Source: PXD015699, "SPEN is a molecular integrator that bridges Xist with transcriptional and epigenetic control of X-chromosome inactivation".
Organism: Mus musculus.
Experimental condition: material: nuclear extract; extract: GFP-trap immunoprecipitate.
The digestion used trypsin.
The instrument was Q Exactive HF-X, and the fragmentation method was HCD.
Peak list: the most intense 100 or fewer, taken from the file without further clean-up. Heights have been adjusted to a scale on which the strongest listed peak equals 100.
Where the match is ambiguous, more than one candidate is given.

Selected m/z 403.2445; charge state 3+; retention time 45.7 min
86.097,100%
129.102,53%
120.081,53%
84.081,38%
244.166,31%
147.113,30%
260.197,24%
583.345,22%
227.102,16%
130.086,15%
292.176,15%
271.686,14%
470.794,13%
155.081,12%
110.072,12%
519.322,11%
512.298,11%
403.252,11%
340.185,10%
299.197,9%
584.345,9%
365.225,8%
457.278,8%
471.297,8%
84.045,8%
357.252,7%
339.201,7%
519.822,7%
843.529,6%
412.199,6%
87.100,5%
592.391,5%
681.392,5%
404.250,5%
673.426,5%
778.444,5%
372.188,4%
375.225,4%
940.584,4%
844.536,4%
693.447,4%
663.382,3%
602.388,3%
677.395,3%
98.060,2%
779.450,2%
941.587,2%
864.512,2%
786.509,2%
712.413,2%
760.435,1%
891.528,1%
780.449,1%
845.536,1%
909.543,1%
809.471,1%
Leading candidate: KHVFLPELPK
Chance of being right: 99%
Mods: none | Chemical formula: C59H94N14O13 | Monoisotopic mass: 1206.7125 Da | Error: -0.7 ppm | Intensity explained: 66% | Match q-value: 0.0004
Fragment matches: 84.05 -> imm E-H2O, 84.08 -> imm K-NH3, 86.10 -> imm L/I, 87.10 -> imm L/I isotope, 110.07 -> imm H, 120.08 -> imm F, 129.10 -> y1-H2O, 130.09 -> y1-NH3, 147.11 -> y1, 227.10 -> int PE, 244.17 -> y2, 292.18 -> y5++, 340.19 -> int LPE, 357.25 -> y3, 512.30 -> b4, 583.35 -> y5, 584.35 -> y5 isotope
Probable second peptide in the scan: LKQSLPPGLAVKDLK, charge 4, m/z 402.50; its peaks: 260.20 -> y2, 375.23 -> y3, 457.28 -> b4, 602.39 -> y5, 673.43 -> y6, 786.51 -> y7, 843.53 -> y8, 940.58 -> y9